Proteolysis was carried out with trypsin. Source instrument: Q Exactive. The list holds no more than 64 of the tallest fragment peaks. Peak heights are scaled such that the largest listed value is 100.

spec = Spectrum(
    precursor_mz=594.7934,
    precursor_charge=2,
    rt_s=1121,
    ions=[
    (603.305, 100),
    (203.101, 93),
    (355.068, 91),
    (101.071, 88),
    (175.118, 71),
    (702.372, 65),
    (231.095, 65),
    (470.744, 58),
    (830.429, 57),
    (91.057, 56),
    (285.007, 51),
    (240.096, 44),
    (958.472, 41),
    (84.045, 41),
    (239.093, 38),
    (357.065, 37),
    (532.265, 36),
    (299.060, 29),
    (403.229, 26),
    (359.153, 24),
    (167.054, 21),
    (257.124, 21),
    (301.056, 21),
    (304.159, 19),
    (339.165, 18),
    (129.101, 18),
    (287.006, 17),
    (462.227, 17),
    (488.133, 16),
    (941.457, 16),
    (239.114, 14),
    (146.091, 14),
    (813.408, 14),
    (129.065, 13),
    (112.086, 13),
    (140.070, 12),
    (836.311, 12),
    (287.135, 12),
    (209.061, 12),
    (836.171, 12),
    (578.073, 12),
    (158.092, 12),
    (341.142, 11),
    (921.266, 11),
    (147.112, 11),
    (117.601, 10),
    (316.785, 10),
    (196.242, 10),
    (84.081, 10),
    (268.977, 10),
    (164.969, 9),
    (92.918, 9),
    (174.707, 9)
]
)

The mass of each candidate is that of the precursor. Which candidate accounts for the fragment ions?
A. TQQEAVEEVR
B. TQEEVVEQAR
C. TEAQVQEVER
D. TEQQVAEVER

D
b and y ions matched: 4 for A, 3 for B, 5 for C and 9 for D.

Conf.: high, 99%
Annotated peaks: 84.045 (imm. E-H2O) | 101.071 (imm. Q) | 112.086 (imm. R-NH3) | 158.092 (y1-NH3) | 175.118 (y1) | 203.101 (a2) | 231.095 (b2) | 257.124 (internal QQ) | 287.135 (y2-NH3) | 304.159 (y2) | 341.142 (b3-H2O) | 359.153 (b3) | 403.229 (y3) | 470.744 (y8-H2O++) | 532.265 (y4) | 603.305 (y5) | 702.372 (y6) | 813.408 (y7-NH3) | 830.429 (y7) | 941.457 (y8-NH3)